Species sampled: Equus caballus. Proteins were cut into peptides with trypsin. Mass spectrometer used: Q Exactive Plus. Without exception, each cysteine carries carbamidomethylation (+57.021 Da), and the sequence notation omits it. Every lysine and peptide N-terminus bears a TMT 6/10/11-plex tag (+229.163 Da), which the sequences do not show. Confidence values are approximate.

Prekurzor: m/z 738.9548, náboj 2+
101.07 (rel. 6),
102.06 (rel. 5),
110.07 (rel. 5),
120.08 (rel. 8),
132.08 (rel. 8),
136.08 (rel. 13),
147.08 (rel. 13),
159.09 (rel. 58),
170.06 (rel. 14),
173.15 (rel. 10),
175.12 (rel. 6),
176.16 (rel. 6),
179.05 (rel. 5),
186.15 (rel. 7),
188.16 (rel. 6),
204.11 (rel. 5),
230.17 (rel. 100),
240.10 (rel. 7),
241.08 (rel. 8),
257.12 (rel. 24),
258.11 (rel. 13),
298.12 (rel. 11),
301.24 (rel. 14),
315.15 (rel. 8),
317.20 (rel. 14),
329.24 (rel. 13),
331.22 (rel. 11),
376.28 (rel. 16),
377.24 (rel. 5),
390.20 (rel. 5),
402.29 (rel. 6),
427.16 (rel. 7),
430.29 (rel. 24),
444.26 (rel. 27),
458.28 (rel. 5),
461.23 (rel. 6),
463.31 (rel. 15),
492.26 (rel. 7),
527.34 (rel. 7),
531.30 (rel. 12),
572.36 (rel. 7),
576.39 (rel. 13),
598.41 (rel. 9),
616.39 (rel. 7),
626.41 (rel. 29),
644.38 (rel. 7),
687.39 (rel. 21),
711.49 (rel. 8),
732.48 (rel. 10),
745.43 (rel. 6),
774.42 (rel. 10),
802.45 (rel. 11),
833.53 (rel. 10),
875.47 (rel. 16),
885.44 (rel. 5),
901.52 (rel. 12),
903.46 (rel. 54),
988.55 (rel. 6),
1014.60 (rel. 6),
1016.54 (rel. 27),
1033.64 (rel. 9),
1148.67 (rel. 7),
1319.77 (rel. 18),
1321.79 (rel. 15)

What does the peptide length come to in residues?
The peptide is 10 residues long.

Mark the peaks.
- 230.17: tag ion
- 376.28: y1+
- 463.31: y2+
- 301.24: a1+
- 576.39: y3+
- 329.24: b1+
- 531.30: b3+
- 901.52: b7+
- 802.45: b6+
- 833.53: y6+
- 732.48: y5+
- 1033.64: y8+
- 1148.67: y9+
- 616.39: a4+
- 644.38: b4+
- 745.43: b5+
- 1014.60: b8+

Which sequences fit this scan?
VDSLTGVLSK
Certainty: very high, 99%
Alternative assignments: n/a